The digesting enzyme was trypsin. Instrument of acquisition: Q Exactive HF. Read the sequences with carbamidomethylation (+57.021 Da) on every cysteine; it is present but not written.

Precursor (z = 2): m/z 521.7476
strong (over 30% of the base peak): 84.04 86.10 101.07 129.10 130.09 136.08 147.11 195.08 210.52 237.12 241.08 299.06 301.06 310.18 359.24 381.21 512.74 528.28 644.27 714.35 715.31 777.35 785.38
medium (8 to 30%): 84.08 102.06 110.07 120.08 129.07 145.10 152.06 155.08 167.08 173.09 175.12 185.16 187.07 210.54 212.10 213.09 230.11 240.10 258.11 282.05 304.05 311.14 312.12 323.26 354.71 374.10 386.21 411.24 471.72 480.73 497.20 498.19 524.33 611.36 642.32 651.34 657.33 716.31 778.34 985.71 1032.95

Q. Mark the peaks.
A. imm E-H2O (84.04), imm K-NH3 (84.08), a1 (101.07), imm E (102.06), imm F (120.08), internal AG (129.07), y1-H2O (129.10), y1-NH3 (130.09), imm Y (136.08), y1 (147.11), internal GE (187.07), a2 (230.11), b2-H2O (240.10), b2-NH3 (241.08), b2 (258.11), y2 (310.18), b3-H2O (311.14), b3-NH3 (312.12), y3 (381.21), b5-H2O (497.20), b5-NH3 (498.19), p-H2O++ (512.74), y4 (528.28), b6-H2O (644.27), y5 (657.33), y6 (714.35), y7 (785.38)

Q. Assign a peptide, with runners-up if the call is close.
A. QEAGEFAYK (high)

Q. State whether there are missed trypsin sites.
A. No, none.

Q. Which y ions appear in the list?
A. y1, y2, y3, y4, y5, y6 and y7.

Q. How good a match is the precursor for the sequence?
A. The calculated m/z comes out at 521.7456, for an error of +3.8 ppm.